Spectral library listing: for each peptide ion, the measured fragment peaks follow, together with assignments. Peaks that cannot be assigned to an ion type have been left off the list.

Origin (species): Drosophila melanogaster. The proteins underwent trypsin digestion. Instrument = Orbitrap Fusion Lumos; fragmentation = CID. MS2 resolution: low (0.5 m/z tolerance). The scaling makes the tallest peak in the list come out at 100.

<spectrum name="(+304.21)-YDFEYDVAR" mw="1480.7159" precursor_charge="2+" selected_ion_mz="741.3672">
<peakList>
<p mz="345.26" intensity="56" ion="y3"/>
<p mz="440.30" intensity="6" ion="a1"/>
<p mz="468.27" intensity="22" ion="b1"/>
<p mz="583.32" intensity="81" ion="b2"/>
<p mz="623.33" intensity="32" ion="y5"/>
<p mz="624.35" intensity="5" ion="y5 iso1"/>
<p mz="730.48" intensity="8" ion="b3"/>
<p mz="732.43" intensity="20" ion="prec-H2O 2+"/>
<p mz="859.42" intensity="38" ion="b4"/>
<p mz="860.41" intensity="5" ion="b4 iso1"/>
<p mz="899.46" intensity="75" ion="y7"/>
<p mz="900.42" intensity="17" ion="y7 iso1"/>
<p mz="1014.45" intensity="14" ion="y8"/>
<p mz="1015.41" intensity="4" ion="y8 iso1"/>
<p mz="1022.49" intensity="7" ion="b5"/>
<p mz="1137.50" intensity="100" ion="b6"/>
<p mz="1138.49" intensity="19" ion="b6 iso1"/>
<p mz="1236.58" intensity="16" ion="b7"/>
<p mz="1307.65" intensity="20" ion="b8"/>
<p mz="1308.55" intensity="6" ion="b8 iso1"/>
</peakList>
</spectrum>
Estimated confidence: high

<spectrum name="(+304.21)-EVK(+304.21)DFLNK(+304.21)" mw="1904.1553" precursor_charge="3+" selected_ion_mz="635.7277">
<peakList>
<p mz="451.40" intensity="21" ion="y1"/>
<p mz="452.39" intensity="5" ion="y1 iso1"/>
<p mz="505.40" intensity="9" ion="a2"/>
<p mz="533.38" intensity="11" ion="b2"/>
<p mz="541.05" intensity="100" ion="b4 2+"/>
<p mz="565.42" intensity="20" ion="y2"/>
<p mz="566.38" intensity="5" ion="y2 iso1"/>
<p mz="614.61" intensity="28" ion="b5 2+"/>
<p mz="630.13" intensity="30" ion="prec-H2O 3+"/>
<p mz="671.31" intensity="30" ion="b6 2+"/>
<p mz="678.43" intensity="15" ion="y3"/>
<p mz="679.45" intensity="6" ion="y3 iso1"/>
<p mz="728.15" intensity="19" ion="b7 2+"/>
<p mz="736.65" intensity="8" ion="y7 2+"/>
<p mz="825.58" intensity="38" ion="y4"/>
<p mz="826.53" intensity="18" ion="y4 iso1"/>
</peakList>
</spectrum>
Estimated confidence: high

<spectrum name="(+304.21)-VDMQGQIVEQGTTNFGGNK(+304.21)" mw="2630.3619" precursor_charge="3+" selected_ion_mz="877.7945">
<peakList>
<p mz="451.34" intensity="15" ion="y1"/>
<p mz="538.93" intensity="20" ion="b7 2+"/>
<p mz="565.40" intensity="9" ion="y2"/>
<p mz="588.51" intensity="17" ion="b8 2+"/>
<p mz="622.41" intensity="15" ion="y3"/>
<p mz="653.06" intensity="6" ion="b9 2+"/>
<p mz="679.46" intensity="38" ion="y4"/>
<p mz="680.42" intensity="6" ion="y4 iso1"/>
<p mz="729.00" intensity="8" ion="y11 2+"/>
<p mz="745.56" intensity="18" ion="b11 2+"/>
<p mz="778.44" intensity="8" ion="b4 or y12 2+"/>
<p mz="786.86" intensity="7" ion="b12-H2O 2+"/>
<p mz="796.13" intensity="11" ion="b12 2+"/>
<p mz="826.47" intensity="19" ion="y5"/>
<p mz="827.42" intensity="8" ion="y5 iso1"/>
<p mz="837.63" intensity="28" ion="b13-H2O 2+"/>
<p mz="923.58" intensity="6" ion="y6-NH3"/>
<p mz="940.57" intensity="14" ion="y6"/>
<p mz="941.53" intensity="6" ion="y6 iso1"/>
<p mz="963.49" intensity="13" ion="b6"/>
<p mz="968.13" intensity="13" ion="b15-H2O 2+"/>
<p mz="977.19" intensity="100" ion="b15 2+"/>
<p mz="1005.64" intensity="9" ion="b16 2+"/>
<p mz="1041.61" intensity="8" ion="y7"/>
<p mz="1076.61" intensity="19" ion="b7"/>
<p mz="1175.69" intensity="23" ion="b8"/>
<p mz="1176.69" intensity="7" ion="b8 iso1"/>
<p mz="1182.61" intensity="6" ion="y9-NH3"/>
<p mz="1199.66" intensity="10" ion="y9"/>
<p mz="1304.71" intensity="14" ion="b9"/>
<p mz="1432.82" intensity="11" ion="b10"/>
</peakList>
</spectrum>
Estimated confidence: high

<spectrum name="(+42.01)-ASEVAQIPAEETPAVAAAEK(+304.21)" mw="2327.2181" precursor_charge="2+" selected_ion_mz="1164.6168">
<peakList>
<p mz="429.18" intensity="11" ion="b4"/>
<p mz="451.36" intensity="2" ion="y1"/>
<p mz="500.24" intensity="8" ion="b5"/>
<p mz="580.47" intensity="3" ion="y2"/>
<p mz="628.36" intensity="11" ion="b6"/>
<p mz="651.39" intensity="3" ion="y3"/>
<p mz="722.48" intensity="4" ion="y4"/>
<p mz="741.39" intensity="37" ion="b7"/>
<p mz="742.41" intensity="3" ion="b7 iso1"/>
<p mz="793.59" intensity="10" ion="y5"/>
<p mz="914.95" intensity="3" ion="y15 2+"/>
<p mz="950.56" intensity="3" ion="y16 2+"/>
<p mz="1060.67" intensity="19" ion="y8"/>
<p mz="1061.69" intensity="2" ion="y8 iso1"/>
<p mz="1064.57" intensity="3" ion="y18 2+"/>
<p mz="1108.17" intensity="4" ion="y19 2+"/>
<p mz="1143.68" intensity="3" ion="y9-H2O"/>
<p mz="1268.70" intensity="6" ion="b12"/>
<p mz="1290.73" intensity="6" ion="y10"/>
<p mz="1535.78" intensity="6" ion="b15"/>
<p mz="1569.89" intensity="6" ion="y13-H2O"/>
<p mz="1587.89" intensity="100" ion="y13"/>
<p mz="1588.88" intensity="13" ion="y13 iso1"/>
<p mz="1700.96" intensity="5" ion="y14"/>
</peakList>
</spectrum>
Estimated confidence: high

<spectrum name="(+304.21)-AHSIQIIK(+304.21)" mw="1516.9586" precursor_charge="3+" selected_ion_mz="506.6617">
<peakList>
<p mz="291.68" intensity="9" ion="b3-H2O 2+"/>
<p mz="348.30" intensity="9" ion="a1 or b4-H2O 2+"/>
<p mz="357.20" intensity="12" ion="b4 2+"/>
<p mz="403.37" intensity="11" ion="y4 2+"/>
<p mz="421.33" intensity="93" ion="b5 2+"/>
<p mz="451.37" intensity="51" ion="y1"/>
<p mz="452.30" intensity="5" ion="y1 iso1"/>
<p mz="477.87" intensity="100" ion="b6 2+"/>
<p mz="500.83" intensity="26" ion="prec-H2O 3+"/>
<p mz="513.32" intensity="7" ion="b2"/>
<p mz="534.49" intensity="31" ion="b7 2+"/>
<p mz="564.45" intensity="77" ion="y2"/>
<p mz="565.39" intensity="11" ion="y2 iso1"/>
<p mz="582.38" intensity="2" ion="b3-H2O"/>
<p mz="600.43" intensity="3" ion="b3"/>
<p mz="677.50" intensity="31" ion="y3"/>
<p mz="678.36" intensity="6" ion="y3 iso1"/>
<p mz="695.43" intensity="4" ion="b4-H2O"/>
<p mz="713.42" intensity="25" ion="b4"/>
<p mz="714.41" intensity="6" ion="b4 iso1"/>
<p mz="805.59" intensity="15" ion="y4"/>
<p mz="806.48" intensity="4" ion="y4 iso1"/>
</peakList>
</spectrum>
Estimated confidence: high

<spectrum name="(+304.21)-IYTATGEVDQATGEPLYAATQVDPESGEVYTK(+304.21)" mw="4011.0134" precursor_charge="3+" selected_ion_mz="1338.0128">
<peakList>
<p mz="418.36" intensity="4" ion="b1"/>
<p mz="451.36" intensity="4" ion="y1"/>
<p mz="552.44" intensity="5" ion="y2"/>
<p mz="657.40" intensity="6" ion="y9 2+"/>
<p mz="682.41" intensity="3" ion="b3"/>
<p mz="715.45" intensity="15" ion="y3"/>
<p mz="814.55" intensity="7" ion="y4"/>
<p mz="878.92" intensity="4" ion="y13 2+"/>
<p mz="914.72" intensity="9" ion="y14 2+"/>
<p mz="949.94" intensity="8" ion="y15 2+"/>
<p mz="976.24" intensity="4" ion="b16 2+"/>
<p mz="1000.58" intensity="7" ion="y6"/>
<p mz="1031.73" intensity="9" ion="y16 2+"/>
<p mz="1040.61" intensity="6" ion="b7"/>
<p mz="1087.59" intensity="6" ion="y7"/>
<p mz="1088.60" intensity="3" ion="y7 iso1"/>
<p mz="1093.23" intensity="6" ion="b18 2+"/>
<p mz="1127.76" intensity="10" ion="y18-H2O 2+"/>
<p mz="1136.77" intensity="59" ion="y18 2+"/>
<p mz="1139.67" intensity="13" ion="b8"/>
<p mz="1170.31" intensity="3" ion="b20-H2O 2+"/>
<p mz="1201.43" intensity="4" ion="y19 2+"/>
<p mz="1229.80" intensity="13" ion="y20 2+"/>
<p mz="1254.70" intensity="5" ion="b9"/>
<p mz="1280.40" intensity="10" ion="y21 2+"/>
<p mz="1284.02" intensity="10" ion="b22-H2O 2+"/>
<p mz="1292.84" intensity="100" ion="b22 2+"/>
<p mz="1313.79" intensity="32" ion="y9"/>
<p mz="1314.76" intensity="9" ion="y9 iso1"/>
<p mz="1379.96" intensity="5" ion="y23 2+"/>
<p mz="1382.77" intensity="8" ion="b10"/>
<p mz="1428.78" intensity="60" ion="y10"/>
<p mz="1429.71" intensity="15" ion="y10 iso1"/>
<p mz="1437.40" intensity="14" ion="y24 2+"/>
<p mz="1453.79" intensity="16" ion="b11"/>
<p mz="1454.78" intensity="5" ion="b11 iso1"/>
<p mz="1527.86" intensity="24" ion="y11"/>
<p mz="1528.76" intensity="4" ion="y11 iso1"/>
<p mz="1554.88" intensity="13" ion="b12"/>
<p mz="1555.87" intensity="5" ion="b12 iso1"/>
<p mz="1611.85" intensity="5" ion="b13"/>
<p mz="1655.92" intensity="5" ion="y12"/>
<p mz="1722.09" intensity="4" ion="b30-H2O 2+"/>
<p mz="1731.10" intensity="8" ion="b30 2+"/>
<p mz="1740.00" intensity="5" ion="y13-NH3"/>
<p mz="1740.94" intensity="56" ion="b14"/>
<p mz="1741.96" intensity="26" ion="b14 iso1"/>
<p mz="1756.97" intensity="6" ion="y13"/>
<p mz="1827.98" intensity="5" ion="y14"/>
<p mz="1898.99" intensity="5" ion="y15"/>
<p mz="1951.04" intensity="7" ion="b16"/>
<p mz="1951.98" intensity="3" ion="b16 iso1"/>
</peakList>
</spectrum>
Estimated confidence: high